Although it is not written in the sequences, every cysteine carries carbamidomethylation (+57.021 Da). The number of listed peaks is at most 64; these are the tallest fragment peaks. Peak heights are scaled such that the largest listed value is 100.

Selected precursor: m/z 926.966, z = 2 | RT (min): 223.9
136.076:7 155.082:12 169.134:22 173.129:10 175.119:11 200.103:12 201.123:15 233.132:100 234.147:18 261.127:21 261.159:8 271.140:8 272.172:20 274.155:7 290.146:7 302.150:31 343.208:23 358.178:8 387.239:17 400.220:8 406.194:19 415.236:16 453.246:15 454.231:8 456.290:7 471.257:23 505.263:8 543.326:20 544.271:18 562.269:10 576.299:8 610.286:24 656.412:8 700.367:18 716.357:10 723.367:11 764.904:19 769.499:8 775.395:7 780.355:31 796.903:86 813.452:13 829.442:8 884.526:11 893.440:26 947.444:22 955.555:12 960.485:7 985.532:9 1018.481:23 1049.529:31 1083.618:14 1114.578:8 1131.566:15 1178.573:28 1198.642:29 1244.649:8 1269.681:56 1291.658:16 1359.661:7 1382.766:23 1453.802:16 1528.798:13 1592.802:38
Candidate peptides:
1) M[+15.9949]IPGFIEGVIGM[+15.9949]AVGDSK (99%)
PTMs: oxidation on M1 and oxidation on M12
Molecular formula: C81H133N19O26S2
Monoisotopic mass: 1851.9111 Da
Share of listed intensity explained: 49%
Backbone bonds with an ion: 11 of 17
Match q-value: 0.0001
Precursor neutral mass: 1851.917 Da
Stretches of unproven order: M1-I2, G4-F5, G8-V9, G11-M12, G15-D16, S17-K18
Fragment matches:
136.076 7 unassigned
155.082 12 unassigned
169.134 22 unassigned
173.129 10 unassigned
175.119 11 unassigned
200.103 12 unassigned
201.123 15 unassigned
233.132 100 a_2
234.147 18 y_2
261.127 21 b_2
261.159 8 unassigned
271.140 8 unassigned
272.172 20 unassigned
274.155 7 unassigned
290.146 7 unassigned
302.150 31 internal PGF
343.208 23 unassigned
358.178 8 b_3
387.239 17 unassigned
400.220 8 unassigned
406.194 19 y_4
415.236 16 internal IPGF
453.246 15 unassigned
454.231 8 unassigned
456.290 7 unassigned
471.257 23 unassigned
505.263 8 y_5
543.326 20 unassigned
544.271 18 unassigned
562.269 10 b_5
576.299 8 y_6
610.286 24 unassigned
656.412 8 unassigned
700.367 18 unassigned
716.357 10 y_8-CH4SO
723.367 11 unassigned
764.904 19 y_16-CH4SO²⁺
769.499 8 unassigned
775.395 7 unassigned
780.355 31 y_8
796.903 86 y_16²⁺
813.452 13 unassigned
829.442 8 y_9-CH4SO
884.526 11 unassigned
893.440 26 y_9
947.444 22 unassigned
955.555 12 unassigned
960.485 7 b_9
985.532 9 y_11-CH4SO
1018.481 23 unassigned
1049.529 31 y_11
1083.618 14 unassigned
1114.578 8 y_12-CH4SO
1131.566 15 unassigned
1178.573 28 y_12
1198.642 29 unassigned
1244.649 8 unassigned
1269.681 56 unassigned
1291.658 16 y_13
1359.661 7 unassigned
1382.766 23 unassigned
1453.802 16 unassigned
1528.798 13 y_16-CH4SO
1592.802 38 y_16

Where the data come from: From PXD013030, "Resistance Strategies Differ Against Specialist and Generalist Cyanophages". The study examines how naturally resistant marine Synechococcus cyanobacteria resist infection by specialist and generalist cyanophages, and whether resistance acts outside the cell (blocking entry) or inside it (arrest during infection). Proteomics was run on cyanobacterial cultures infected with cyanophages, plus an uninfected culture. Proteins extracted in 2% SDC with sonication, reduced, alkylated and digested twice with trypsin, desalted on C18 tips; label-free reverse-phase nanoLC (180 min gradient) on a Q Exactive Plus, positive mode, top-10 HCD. The sample: organism: Synechococcus; treatment: cyanophage infection. The peptides come from proteins digested with trypsin. Ions fragmented via HCD.